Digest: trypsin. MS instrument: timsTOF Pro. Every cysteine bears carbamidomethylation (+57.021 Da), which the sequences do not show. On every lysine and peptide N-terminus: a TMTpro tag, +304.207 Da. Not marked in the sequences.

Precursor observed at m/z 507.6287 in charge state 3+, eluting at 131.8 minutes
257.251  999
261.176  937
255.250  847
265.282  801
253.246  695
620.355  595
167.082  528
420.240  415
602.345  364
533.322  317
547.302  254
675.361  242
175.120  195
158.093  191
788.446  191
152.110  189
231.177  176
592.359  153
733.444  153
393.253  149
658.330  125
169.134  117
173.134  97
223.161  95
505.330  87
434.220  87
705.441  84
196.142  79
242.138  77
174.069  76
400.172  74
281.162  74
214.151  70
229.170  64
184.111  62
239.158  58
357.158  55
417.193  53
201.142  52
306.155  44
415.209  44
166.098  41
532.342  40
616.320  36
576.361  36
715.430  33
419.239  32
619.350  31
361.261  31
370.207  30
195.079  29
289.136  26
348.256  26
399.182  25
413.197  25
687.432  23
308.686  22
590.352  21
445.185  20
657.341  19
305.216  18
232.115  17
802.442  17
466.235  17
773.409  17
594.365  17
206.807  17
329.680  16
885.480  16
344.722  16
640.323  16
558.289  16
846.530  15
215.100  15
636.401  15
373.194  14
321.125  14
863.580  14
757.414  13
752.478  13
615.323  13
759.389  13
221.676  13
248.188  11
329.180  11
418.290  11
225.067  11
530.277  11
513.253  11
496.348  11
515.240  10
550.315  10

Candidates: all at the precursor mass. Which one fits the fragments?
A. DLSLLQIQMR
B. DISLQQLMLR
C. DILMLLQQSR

Candidate A.

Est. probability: 0.99
Peak identities: y1 175.120; y2 306.155; y3 434.220; y4 547.302; y5 675.361; y6 788.446; b1 420.240; b2 533.322; b3 620.355; b4 733.444; b5 846.530; y1-NH3 158.093; y2-NH3 289.136; y3-NH3 417.193; y4-NH3 530.277; y5-NH3 658.330; b3-H2O 602.345; b4-H2O 715.430; a2 505.330; a3 592.359; internal QIQ 370.207; cleaved tag 305.216